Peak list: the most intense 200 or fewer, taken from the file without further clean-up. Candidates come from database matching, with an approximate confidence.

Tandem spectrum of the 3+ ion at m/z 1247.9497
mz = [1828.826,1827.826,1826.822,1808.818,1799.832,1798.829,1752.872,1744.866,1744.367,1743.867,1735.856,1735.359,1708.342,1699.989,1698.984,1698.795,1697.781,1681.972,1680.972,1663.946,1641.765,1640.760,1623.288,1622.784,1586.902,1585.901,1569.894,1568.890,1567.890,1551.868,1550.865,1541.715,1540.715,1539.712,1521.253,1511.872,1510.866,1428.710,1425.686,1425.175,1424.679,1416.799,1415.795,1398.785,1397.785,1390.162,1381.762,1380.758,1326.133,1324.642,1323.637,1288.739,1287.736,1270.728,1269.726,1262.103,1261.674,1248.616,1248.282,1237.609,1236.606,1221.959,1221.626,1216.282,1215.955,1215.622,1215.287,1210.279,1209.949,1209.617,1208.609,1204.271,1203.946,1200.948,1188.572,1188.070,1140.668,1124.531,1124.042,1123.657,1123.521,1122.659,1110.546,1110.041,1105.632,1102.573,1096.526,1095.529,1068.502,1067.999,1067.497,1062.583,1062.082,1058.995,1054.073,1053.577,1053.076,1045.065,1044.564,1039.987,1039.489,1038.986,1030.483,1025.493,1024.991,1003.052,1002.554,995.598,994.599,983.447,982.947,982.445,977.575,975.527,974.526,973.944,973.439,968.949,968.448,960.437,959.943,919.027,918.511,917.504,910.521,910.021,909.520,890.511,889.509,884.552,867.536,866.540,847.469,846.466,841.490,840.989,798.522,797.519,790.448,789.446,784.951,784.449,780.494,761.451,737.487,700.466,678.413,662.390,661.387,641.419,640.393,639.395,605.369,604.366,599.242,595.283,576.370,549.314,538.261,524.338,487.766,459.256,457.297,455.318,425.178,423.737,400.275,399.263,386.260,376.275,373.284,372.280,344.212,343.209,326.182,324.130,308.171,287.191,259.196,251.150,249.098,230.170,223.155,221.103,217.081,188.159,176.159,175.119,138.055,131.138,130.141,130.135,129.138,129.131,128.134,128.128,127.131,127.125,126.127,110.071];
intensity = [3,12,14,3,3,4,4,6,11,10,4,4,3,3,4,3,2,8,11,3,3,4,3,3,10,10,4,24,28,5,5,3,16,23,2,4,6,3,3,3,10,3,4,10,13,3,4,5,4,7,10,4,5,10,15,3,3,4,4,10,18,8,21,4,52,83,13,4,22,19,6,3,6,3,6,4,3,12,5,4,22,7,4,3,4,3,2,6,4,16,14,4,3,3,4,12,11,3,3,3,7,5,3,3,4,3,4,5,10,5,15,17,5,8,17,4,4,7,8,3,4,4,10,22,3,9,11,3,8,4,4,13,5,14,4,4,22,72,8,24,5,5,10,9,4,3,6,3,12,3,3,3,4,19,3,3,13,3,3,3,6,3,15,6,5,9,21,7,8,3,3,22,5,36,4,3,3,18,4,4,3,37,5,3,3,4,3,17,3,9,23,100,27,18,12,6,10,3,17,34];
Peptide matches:
1) [TMT6plex]-GIGFGQGAGC[Methylthio]LSTDTGEHLGLQFQQS[Phospho]PK[TMT6plex]PAR - near certain, 99%
Mods: a TMT 6/10/11-plex tag on the N-terminus, methylthio (MMTS) blocking on C10, phosphorylation on S26 and a TMT 6/10/11-plex tag on K28; Calculated mass: 3740.8210 Da; Cleavages seen: 26 of 30; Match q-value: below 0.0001; Species: Mus musculus; Measured neutral mass: 3740.827 Da; Residues whose order the peaks leave open: F23-S26, P29-A30
Peak annotations:
H immonium	110.071
reporter	126.127
reporter	127.125
reporter	127.131
reporter	128.128
reporter	128.134
reporter	129.131
reporter	129.138
reporter	130.135
reporter	130.141
reporter	131.138
y1	175.119
int(TD)	217.081
int(HL-CO)	223.155
whole tag	230.170
int(HL)	251.150
a1	259.196
b1	287.191
int(HLG)	308.171
int(GEH)	324.130
y3-NH3	326.182
y3	343.209
y3 13C	344.212
a2	372.280
a2 13C	373.284
y5++	399.263
b2	400.275
int(TGEH)	425.178
int(PK[TMT6plex])	455.318
b3	457.297
a4	576.370
b4	604.366
b4 13C	605.369
b5	661.387
b5 13C	662.390
y4	700.466
a6	761.451
y5-NH3	780.494
y12-H3PO4++	784.449
y12-H3PO4++ 13C	784.951
b6	789.446
b6 13C	790.448
y5	797.519
y5 13C	798.522
y13-H3PO4++	840.989
y13-H3PO4++ 13C	841.490
b7	846.466
b7 13C	847.469
y6-H3PO4	866.540
y6-H3PO4 13C	867.536
a8	889.509
a8 13C	890.511
y14-H3PO4++	909.520
y14-H3PO4++ 13C	910.021
y14-H3PO4++ 13C2	910.521
b8	917.504
b8 13C	918.511
b18-H2O++	973.439
b18-H2O++ 13C	973.944
b9	974.526
b9 13C	975.527
b18++	982.445
b18++ 13C	982.947
b18++ 13C2	983.447
y7-H3PO4	994.599
y7-H3PO4 13C	995.598
y16-H3PO4++	1002.554
y16-H3PO4++ 13C	1003.052
b19-NH3++	1030.483
b19++	1038.986
b19++ 13C	1039.489
b19++ 13C2	1039.987
y17-H3PO4++	1053.076
y17-H3PO4++ 13C	1053.577
y17-H3PO4++ 13C2	1054.073
b20++	1067.497
b20++ 13C	1067.999
b20++ 13C2	1068.502
a10	1095.529
a10 13C	1096.526
y8-H3PO4	1122.659
b10	1123.521
y8-H3PO4 13C	1123.657
b21++	1124.042
b10 13C	1124.531
b22++	1188.070
b22++ 13C	1188.572
a11	1208.609
p-H3PO4+++	1215.287
b11	1236.606
b11 13C	1237.609
y9-H3PO4	1269.726
y9-H3PO4 13C	1270.728
b12	1323.637
b12 13C	1324.642
y10-H3PO4	1397.785
y10-H3PO4 13C	1398.785
b13	1424.679
b13 13C	1425.686
y11-H3PO4	1510.866
y11-H3PO4 13C	1511.872
b14	1539.712
b14 13C	1540.715
b14 13C2	1541.715
y12-H3PO4	1567.890
y12-H3PO4 13C	1568.890
y12-H3PO4 13C2	1569.894
y29-H3PO4++	1622.784
y29-H3PO4++ 13C	1623.288
b15	1640.760
b15 13C	1641.765
y13-H3PO4	1680.972
y13-H3PO4 13C	1681.972
b16	1697.781
b16 13C	1698.795
b30-H3PO4++	1735.359
b30-H3PO4++ 13C	1735.856
a17	1798.829
a17 13C	1799.832
b17-H2O	1808.818
b17	1826.822
b17 13C	1827.826
b17 13C2	1828.826

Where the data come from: The origin of the sample is Mus musculus. For digestion, trypsin was used. Note that the instrument was Orbitrap Fusion Lumos.